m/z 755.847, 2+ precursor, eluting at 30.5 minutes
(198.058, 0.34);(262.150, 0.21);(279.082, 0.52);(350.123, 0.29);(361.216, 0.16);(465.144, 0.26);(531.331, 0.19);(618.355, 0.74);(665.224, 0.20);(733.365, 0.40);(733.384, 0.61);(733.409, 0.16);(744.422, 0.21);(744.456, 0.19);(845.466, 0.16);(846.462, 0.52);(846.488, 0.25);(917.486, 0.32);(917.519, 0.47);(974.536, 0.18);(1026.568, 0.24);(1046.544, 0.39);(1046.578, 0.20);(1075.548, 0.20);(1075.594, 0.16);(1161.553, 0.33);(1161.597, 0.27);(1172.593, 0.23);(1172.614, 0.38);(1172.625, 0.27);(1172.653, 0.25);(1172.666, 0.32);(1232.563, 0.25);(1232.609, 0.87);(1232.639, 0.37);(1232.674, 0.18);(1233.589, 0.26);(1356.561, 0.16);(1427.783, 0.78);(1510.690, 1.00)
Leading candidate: MM(+15.99)ADEALDSGLVSR
ID confidence: 0.50
Next best: M(+15.99)MADEALDSGLVSR (prob. 0.45)
Taxon: Mus musculus | Precursor neutral mass: 1509.679 Da
Ions assigned for the leading candidate: 262.150 [y2], 279.082 [b2], 350.123 [b3], 361.216 [y3], 465.144 [b4], 531.331 [y5], 618.355 [y6], 665.224 [b6], 733.384 [y7], 846.462 [y8], 917.519 [y9], 1046.544 [y10], 1161.553 [y11], 1232.609 [y12], 1510.690 [precursor]

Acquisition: Source species: Mus musculus. Sample conditions: run type: fraction series; material: cardiac mitochondria; extract: SDS-PAGE in-gel tryptic digest. For digestion, trypsin was used. The instrument was TripleTOF 5600.